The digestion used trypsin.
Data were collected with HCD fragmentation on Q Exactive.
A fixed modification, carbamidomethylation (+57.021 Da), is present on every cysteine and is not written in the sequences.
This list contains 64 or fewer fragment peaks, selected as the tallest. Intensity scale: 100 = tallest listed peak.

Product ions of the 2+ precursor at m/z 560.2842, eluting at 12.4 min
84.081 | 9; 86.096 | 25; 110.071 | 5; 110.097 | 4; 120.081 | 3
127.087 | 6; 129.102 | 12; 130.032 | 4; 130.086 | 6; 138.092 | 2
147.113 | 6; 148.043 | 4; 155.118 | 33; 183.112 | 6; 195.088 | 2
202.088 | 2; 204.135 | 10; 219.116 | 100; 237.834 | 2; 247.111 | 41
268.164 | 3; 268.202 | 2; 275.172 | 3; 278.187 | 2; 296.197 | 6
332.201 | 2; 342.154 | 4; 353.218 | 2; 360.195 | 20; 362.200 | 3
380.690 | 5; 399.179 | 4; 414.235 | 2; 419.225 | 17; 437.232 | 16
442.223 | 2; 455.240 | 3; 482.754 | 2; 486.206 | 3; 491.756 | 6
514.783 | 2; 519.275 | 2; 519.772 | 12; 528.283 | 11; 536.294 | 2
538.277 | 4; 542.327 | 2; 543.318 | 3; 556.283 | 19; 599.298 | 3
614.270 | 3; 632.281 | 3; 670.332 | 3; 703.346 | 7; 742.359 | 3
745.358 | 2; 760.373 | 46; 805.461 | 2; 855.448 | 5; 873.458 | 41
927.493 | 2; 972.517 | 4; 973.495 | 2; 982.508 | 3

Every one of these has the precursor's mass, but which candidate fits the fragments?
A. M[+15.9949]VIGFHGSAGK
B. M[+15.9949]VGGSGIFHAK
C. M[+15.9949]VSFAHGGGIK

Answer: A
Number of matched b and y ions: 14 for A, 5 for B and 5 for C.

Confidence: 99%
Peak labels:
84.081 → immonium K-NH3
86.096 → immonium L/I
110.071 → immonium H
120.081 → immonium F
129.102 → y1-H2O
130.086 → y1-NH3
147.113 → y1
183.112 → b2-CH4SO
195.088 → internal HG
204.135 → y2
219.116 → a2
247.111 → b2
275.172 → y3
296.197 → b3-CH4SO
332.201 → a3
342.154 → internal GFH
353.218 → b4-CH4SO
360.195 → b3
362.200 → y4
380.690 → y8++
399.179 → internal GFHG
419.225 → y5
437.232 → y9++
455.240 → internal IGFH
528.283 → precursor-CH4SO++
538.277 → y6-H2O
556.283 → y6
703.346 → y7
742.359 → y8-H2O
760.373 → y8
855.448 → y9-H2O
873.458 → y9
972.517 → y10